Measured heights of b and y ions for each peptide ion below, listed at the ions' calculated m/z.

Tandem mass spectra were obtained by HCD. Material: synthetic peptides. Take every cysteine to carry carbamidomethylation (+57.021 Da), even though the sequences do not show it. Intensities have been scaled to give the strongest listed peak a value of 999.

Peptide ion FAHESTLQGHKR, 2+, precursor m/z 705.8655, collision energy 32
175.119 (145) "y1"; 356.172 (304) "b3"; 485.214 (162) "b4"; 497.294 (107) "y4"; 528.283 (69) "y9++";
596.813 (999) "y10++"; 625.353 (115) "y5"; 632.331 (177) "y11++"; 738.437 (103) "y6"; 786.378 (78) "b7";
839.485 (134) "y7"; 926.517 (508) "y8"; 1055.559 (375) "y9"; 1192.618 (61) "y10"; 1236.612 (59) "b11"

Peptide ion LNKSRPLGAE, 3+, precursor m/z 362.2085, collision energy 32
148.060 (999) "y1"; 219.098 (78) "y2"; 228.134 (181) "b2"; 300.185 (239) "b5++"; 348.711 (82) "b6++";
405.253 (26) "b7++"; 433.764 (83) "b8++"; 469.283 (28) "b9++"; 486.267 (84) "y9++"; 599.362 (135) "b5";
696.415 (59) "b6"; 729.389 (66) "y7"; 866.521 (204) "b8"

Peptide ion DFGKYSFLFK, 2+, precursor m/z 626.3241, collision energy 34
147.113 (915) "y1"; 263.103 (272) "b2"; 294.181 (880) "y2"; 320.124 (91) "b3"; 407.265 (155) "y3";
448.219 (111) "b4"; 466.766 (162) "y7++"; 495.276 (465) "y8++"; 554.334 (131) "y4"; 568.811 (787) "y9++";
611.282 (143) "b5"; 641.366 (334) "y5"; 698.314 (67) "b6"; 804.429 (999) "y6"; 845.383 (215) "b7";
932.524 (123) "y7"; 958.467 (175) "b8"; 989.545 (572) "y8"; 1105.535 (62) "b9"

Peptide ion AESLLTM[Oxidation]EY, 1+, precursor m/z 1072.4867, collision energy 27
201.087 (28) "b2"; 288.119 (118) "b3"; 311.124 (50) "y2"; 401.203 (224) "b4"; 458.159 (537) "y3";
514.287 (226) "b5"; 559.207 (999) "y4"; 615.335 (291) "b6"; 672.291 (373) "y5"; 762.370 (237) "b7";
785.375 (129) "y6"; 872.407 (140) "y7"; 891.413 (349) "b8"